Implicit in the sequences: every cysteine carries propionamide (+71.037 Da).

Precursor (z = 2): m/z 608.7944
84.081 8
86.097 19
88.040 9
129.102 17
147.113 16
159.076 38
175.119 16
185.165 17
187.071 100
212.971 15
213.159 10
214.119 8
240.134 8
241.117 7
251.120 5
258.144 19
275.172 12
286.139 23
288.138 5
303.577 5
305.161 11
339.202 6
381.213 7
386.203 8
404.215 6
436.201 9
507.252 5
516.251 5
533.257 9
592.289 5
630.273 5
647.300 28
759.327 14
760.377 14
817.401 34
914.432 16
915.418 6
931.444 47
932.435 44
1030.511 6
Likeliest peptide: DAVNGLNEEQK 0.99
PTMs: none; Monoisotopic mass: 1215.5731 Da; Precursor error: +0.9 ppm; Intensity explained: 69%; Source protein: Isovaleryl-CoA dehydrogenase, mitochondrial (IVD, Q3SZI8); Precursor neutral mass: 1215.574 Da; Specificity: one end was not made by the enzyme; Order taken from the database: D1-A2
Peak identities: {"b2": 187.07, "y8": 931.44, "a2": 159.08, "y7": 817.40, "y5": 647.30, "b3": 286.14, "L/I immonium": 86.10, "a3": 258.14, "y1-H2O": 129.10, "y1": 147.11, "y8-NH3": 914.43, "y6": 760.38, "y2": 275.17, "a1": 88.04, "y4": 533.26, "y3-H2O": 386.20, "K-NH3 immonium": 84.08, "int(VN)": 214.12, "y3": 404.22, "y9": 1030.51, "y9-NH3(2+)": 507.25, "y5-NH3": 630.27}

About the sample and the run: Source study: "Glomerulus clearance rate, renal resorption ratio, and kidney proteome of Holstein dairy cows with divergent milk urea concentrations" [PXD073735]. Taxonomy: Bos taurus. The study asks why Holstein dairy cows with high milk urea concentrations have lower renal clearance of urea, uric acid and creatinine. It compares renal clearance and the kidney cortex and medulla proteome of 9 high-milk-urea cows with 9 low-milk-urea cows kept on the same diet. Recorded for this sample: strain: German Holstein; material: kidney cortex and medulla; medium: total mixed ration, 15% crude protein. Proteins were subjected to digestion with trypsin. These spectra were measured on Q Exactive HF.